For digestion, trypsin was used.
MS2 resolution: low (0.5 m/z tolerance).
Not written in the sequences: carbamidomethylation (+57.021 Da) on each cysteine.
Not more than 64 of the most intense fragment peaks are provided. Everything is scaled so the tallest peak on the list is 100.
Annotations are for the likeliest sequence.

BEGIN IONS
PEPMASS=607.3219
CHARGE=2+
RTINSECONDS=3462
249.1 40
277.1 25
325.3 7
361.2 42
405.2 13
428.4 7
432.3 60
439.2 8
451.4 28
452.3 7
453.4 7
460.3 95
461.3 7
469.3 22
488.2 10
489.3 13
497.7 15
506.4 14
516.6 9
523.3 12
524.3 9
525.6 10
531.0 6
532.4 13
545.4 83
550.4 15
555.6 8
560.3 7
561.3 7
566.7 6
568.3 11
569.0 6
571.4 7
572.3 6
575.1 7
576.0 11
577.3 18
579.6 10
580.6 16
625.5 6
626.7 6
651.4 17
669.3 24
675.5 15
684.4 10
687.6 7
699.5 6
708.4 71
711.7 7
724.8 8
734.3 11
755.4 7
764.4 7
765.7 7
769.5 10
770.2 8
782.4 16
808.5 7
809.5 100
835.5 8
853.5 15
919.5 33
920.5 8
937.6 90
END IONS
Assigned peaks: 361.2 = y2 +WR; 432.3 = y3 +A; 545.4 = y4 +L; 708.4 = y5 +Y; 809.5 = y6 +T; 937.6 = y7 +Q; 469.3 = y7^2; 277.1 = b2 +YL; 405.2 = b3 +Q; 506.4 = b4 +T; 669.3 = b5 +Y; 782.4 = b6 +L; 853.5 = b7 +A; 488.2 = b4-18; 489.3 = b4-17; 651.4 = b5-18; 764.4 = b6-18; 835.5 = b7-18; 249.1 = a2
Candidate peptides:
1. YLQTYLAWR: 99%
Precursor error: +0.1 ppm; Share of listed intensity explained: 56%; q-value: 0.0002; Measured neutral mass: 1212.629 Da; Stretches of unproven order: Y1-L2, W8-R9